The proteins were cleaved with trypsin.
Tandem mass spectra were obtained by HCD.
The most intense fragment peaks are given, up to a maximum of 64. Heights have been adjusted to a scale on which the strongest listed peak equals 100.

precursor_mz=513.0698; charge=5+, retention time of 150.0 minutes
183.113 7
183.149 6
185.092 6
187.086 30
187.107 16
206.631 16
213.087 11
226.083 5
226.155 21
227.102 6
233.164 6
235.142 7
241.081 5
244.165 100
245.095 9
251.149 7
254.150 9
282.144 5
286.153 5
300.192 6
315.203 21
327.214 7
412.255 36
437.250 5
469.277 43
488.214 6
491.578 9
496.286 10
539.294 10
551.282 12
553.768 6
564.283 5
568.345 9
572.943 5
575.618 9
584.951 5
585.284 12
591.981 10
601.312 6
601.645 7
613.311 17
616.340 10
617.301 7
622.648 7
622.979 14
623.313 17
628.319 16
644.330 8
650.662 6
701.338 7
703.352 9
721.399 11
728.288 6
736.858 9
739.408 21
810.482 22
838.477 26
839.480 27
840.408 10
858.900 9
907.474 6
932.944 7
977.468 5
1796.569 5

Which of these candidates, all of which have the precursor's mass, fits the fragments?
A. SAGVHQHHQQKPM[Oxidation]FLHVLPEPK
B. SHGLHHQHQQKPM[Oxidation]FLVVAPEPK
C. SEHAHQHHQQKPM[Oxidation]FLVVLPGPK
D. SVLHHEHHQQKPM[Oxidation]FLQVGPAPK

Option: D; peptide: SVLHHEHHQQKPM[Oxidation]FLQVGPAPK.

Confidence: firm
Peaks accounted for: y2 (244.165) | y3 (315.203) | y4 (412.255) | y4++ (206.631) | y5 (469.277) | y5++ (235.142) | y6 (568.345) | b2 (187.107) | b3 (300.192) | b4 (437.250) | b6 (703.352) | b7 (840.408) | b8 (977.468) | b10++ (617.301) | b14+++ (584.951) | b15+++ (622.648) | y2-H2O (226.155) | internal VGP (254.150) | b15+++ M+1 (622.979) | b15+++ M+2 (623.313)